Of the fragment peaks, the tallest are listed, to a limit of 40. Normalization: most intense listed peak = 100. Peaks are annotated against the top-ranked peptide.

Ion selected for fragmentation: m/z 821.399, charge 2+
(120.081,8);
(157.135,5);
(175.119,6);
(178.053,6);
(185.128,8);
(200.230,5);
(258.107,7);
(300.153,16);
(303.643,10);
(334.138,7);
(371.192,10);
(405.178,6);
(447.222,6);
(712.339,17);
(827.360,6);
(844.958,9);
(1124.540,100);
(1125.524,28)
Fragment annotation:
| m/z | ion |
|---|---|
| 175.119 | y1 +R |
| 712.339 | y5 |
| 827.360 | y6 +D |
| 1124.540 | y9 +PSI |
| 185.128 | b2 +LA |
| 300.153 | b3 +D |
| 371.192 | b4 +A |
| 157.135 | a2 |
| 258.107 | int ADA |
| 334.138 | int DAF |
| 405.178 | int ADAF |
| 120.081 | immonium F |
Leading candidate: LADAFPSIDFFENR
Estimated confidence: 99%
Formula: C76H108N18O23 | Explained intensity: 75% | Bonds covered: 7 of 13 | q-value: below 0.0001 | From protein: ATP/GTP-binding protein (RAM_43775, A0A9R0P6N8) | Protein's organism: Amycolatopsis mediterranei

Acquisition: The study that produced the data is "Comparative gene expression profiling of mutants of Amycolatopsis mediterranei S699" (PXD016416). Sample source (organism): Amycolatopsis mediterranei S699. The sample: material: cells. Cleaved with trypsin. What were the spectra measured on? Q Exactive.